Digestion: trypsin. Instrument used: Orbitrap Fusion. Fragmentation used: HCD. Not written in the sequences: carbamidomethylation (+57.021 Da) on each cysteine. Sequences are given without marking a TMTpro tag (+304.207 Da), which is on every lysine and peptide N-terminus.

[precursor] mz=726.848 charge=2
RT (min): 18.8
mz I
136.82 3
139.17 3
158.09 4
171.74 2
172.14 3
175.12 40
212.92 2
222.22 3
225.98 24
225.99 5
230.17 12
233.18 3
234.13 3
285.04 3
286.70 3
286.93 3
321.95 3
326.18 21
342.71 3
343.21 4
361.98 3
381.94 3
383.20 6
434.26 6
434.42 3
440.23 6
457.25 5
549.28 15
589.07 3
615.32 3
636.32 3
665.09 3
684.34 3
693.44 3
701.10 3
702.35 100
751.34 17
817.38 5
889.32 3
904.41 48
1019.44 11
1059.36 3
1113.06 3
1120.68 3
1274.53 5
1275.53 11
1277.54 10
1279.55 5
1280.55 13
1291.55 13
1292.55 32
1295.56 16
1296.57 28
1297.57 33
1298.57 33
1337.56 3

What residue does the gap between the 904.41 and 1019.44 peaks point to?
The residue mass of aspartate (D) is 115.03, which matches the gap of 115.03.

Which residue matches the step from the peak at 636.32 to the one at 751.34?
Gap 115.02: aspartate (D), residue mass 115.03.

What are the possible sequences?
EDSDSGTGGPAR
Probability: 0.99
Runners-up: none found

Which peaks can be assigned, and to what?
175.12: y(1) +R
343.21: y(3) +PA
457.25: y(5) +GG
615.32: y(7) +GT
702.35: y(8) +S
817.38: y(9) +D
904.41: y(10) +S
1019.44: y(11) +D
434.26: b(1) +E
549.28: b(2) +D
636.32: b(3) +S
751.34: b(4) +D
158.09: y(1)-17
326.18: y(3)-17
383.20: y(4)-17
440.23: y(5)-17
684.34: y(8)-18